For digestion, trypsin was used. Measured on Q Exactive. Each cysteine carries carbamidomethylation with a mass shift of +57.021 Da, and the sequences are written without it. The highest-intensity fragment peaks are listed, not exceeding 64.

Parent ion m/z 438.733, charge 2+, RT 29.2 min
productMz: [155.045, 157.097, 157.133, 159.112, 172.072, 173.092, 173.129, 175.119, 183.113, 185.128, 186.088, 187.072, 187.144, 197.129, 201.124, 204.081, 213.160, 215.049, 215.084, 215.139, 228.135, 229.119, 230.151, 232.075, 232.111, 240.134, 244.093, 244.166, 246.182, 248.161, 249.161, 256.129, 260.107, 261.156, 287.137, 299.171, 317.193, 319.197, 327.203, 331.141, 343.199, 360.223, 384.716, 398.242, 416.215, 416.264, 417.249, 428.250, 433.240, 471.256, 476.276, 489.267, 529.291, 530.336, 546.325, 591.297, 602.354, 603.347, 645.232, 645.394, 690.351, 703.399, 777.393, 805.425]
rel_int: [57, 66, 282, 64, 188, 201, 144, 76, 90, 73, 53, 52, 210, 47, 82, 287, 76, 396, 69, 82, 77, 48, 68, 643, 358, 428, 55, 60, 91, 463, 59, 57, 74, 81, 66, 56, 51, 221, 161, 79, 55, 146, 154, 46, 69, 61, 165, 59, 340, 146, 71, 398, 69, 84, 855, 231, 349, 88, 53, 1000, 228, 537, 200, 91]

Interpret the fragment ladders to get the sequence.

For the precursor at m/z 438.733 in charge state 2+, the neutral mass is 875.451 Da.

y ladder, starting at 19.018 for water plus a proton, read from the C-terminus:
y2 248.161: +229.143 = possibly K + T (order not shown)
y3 319.197: +71.036 = A
y4 433.240: +114.043 = N
y5 546.325: +113.085 = L/I
y6 645.394: +99.069 = V
y7 805.425: +160.031 = C(+57.02)
Step from the last y ion to MH+: 71.03 = A

b-ion series, N-terminus onward, starting at 1.007 (a proton):
b2 232.075: +231.068 = possibly A + C(+57.02) (order not shown)
b3 331.141: +99.066 = V

Sequence with mass gaps: ACVLNA{229.143}. L is written for L/I.

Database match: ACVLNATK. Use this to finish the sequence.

229.143 = TK (calculated 229.143)
Its calculated mass is 875.453 Da, and the precursor gives 875.451.

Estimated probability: 0.99
Peaks accounted for: 645.394 is y(6), 546.325 is y(5), 232.075 is b(2), 248.161 is y(2), 433.240 is y(4), 204.081 is a(2), 319.197 is y(3), 327.203 is int VLN, 805.425 is y(7), 331.141 is b(3), 416.215 is y(4)-17, 230.151 is y(2)-18, 287.137 is int NAT, 299.171 is int LNA, 398.242 is int VLNA